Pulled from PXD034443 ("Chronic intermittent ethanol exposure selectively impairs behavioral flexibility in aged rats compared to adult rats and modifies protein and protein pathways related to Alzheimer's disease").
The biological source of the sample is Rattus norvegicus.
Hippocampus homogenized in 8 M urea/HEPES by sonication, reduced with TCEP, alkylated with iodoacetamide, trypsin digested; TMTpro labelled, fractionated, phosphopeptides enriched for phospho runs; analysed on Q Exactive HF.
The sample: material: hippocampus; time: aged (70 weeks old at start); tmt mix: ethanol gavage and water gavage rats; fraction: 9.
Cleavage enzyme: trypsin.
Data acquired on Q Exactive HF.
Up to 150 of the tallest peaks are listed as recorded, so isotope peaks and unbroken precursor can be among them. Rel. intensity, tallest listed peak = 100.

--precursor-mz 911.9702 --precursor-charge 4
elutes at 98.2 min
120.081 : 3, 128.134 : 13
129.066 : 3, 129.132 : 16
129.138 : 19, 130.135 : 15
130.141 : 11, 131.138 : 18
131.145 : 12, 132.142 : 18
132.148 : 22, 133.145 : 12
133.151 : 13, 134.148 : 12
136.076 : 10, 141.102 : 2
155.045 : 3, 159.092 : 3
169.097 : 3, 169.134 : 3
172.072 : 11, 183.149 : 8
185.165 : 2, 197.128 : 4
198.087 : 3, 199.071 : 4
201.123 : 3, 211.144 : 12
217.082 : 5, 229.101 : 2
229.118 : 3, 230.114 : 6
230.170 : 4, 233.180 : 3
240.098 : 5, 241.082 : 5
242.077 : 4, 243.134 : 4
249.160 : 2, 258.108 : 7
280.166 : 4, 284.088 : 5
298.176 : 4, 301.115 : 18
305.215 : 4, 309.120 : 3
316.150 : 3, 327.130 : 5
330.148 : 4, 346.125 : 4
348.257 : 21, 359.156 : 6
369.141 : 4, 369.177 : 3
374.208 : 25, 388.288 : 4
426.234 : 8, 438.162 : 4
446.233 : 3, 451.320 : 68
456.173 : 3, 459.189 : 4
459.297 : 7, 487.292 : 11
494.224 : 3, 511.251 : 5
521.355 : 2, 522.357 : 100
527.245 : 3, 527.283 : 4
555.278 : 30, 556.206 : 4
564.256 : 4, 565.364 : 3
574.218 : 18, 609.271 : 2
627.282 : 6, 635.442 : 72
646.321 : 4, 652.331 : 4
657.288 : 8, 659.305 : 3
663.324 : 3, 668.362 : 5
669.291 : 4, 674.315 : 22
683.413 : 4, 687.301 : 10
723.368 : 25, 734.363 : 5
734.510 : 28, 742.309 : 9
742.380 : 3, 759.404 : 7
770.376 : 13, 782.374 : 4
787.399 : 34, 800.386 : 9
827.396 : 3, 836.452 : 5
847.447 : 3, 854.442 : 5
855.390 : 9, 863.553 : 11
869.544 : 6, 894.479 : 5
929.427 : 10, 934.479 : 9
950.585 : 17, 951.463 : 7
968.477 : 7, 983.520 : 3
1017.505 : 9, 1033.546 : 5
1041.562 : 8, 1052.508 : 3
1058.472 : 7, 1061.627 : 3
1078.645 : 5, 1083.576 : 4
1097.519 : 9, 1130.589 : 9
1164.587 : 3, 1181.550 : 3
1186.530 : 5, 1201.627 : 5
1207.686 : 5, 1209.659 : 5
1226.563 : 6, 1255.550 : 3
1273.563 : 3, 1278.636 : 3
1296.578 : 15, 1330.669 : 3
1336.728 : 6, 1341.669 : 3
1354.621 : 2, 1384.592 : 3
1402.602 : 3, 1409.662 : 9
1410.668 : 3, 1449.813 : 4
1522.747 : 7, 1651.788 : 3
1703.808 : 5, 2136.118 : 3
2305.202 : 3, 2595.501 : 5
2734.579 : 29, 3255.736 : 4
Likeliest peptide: NGEPLYIPVTQEPAPMTEDLLEEQSEVLAK[+304.2071] (99%)
Mods: a TMTpro tag on K30
Calculated mass: 3643.8504 Da
Precursor error: +0.4 ppm
Matched intensity: 67%
Backbone bonds with an ion: 18 of 29
Fragment annotation: y1 = 451.32; y2 = 522.36; y3 = 635.44; y4 = 734.51; y5 = 863.55; y6 = 950.59; y7 = 1078.65; y8 = 1207.69; y9 = 1336.73; y10 = 1449.81; y16 = 2136.12; b2 = 172.07; b3 = 301.12; b5 = 511.25; b6 = 674.32; b7 = 787.40; b9 = 983.52; b12 = 1341.67; y7-NH3 = 1061.63; b2-NH3 = 155.05; b3-NH3 = 284.09; b5-NH3 = 494.22; b6-NH3 = 657.29; b7-NH3 = 770.38; a6 = 646.32; a7 = 759.40; internal PA-CO = 141.10; internal PA = 169.10; internal PV-CO = 169.13; internal PL-CO = 183.15; internal PV = 197.13; internal SE-H2O = 199.07; internal VT = 201.12; internal PL = 211.14; internal SE = 217.08; internal PM = 229.10; internal DL = 229.12; internal TQ = 230.11; internal QE-H2O = 240.10; internal LE = 243.13; internal QE = 258.11; internal PVT-H2O = 280.17; internal PVT = 298.18; internal SEV = 316.15; internal PMT = 330.15; internal TED = 346.13; internal TQE = 359.16; internal PLY = 374.21; internal PVTQ = 426.23; internal PMTE = 459.19; internal PLYI = 487.29; internal PVTQE = 555.28; internal PMTED = 574.22; internal PAPMTE = 627.28; internal PVTQEP = 652.33; internal PLYIPV = 683.41; internal PMTEDL = 687.30; immonium Y = 136.08; intact tag = 305.22; reporter = 128.13; reporter = 129.13; reporter = 129.14; reporter = 130.14; reporter = 130.14; reporter = 131.14; reporter = 131.15; reporter = 132.14; reporter = 132.15; reporter = 133.15; reporter = 133.15; reporter = 134.15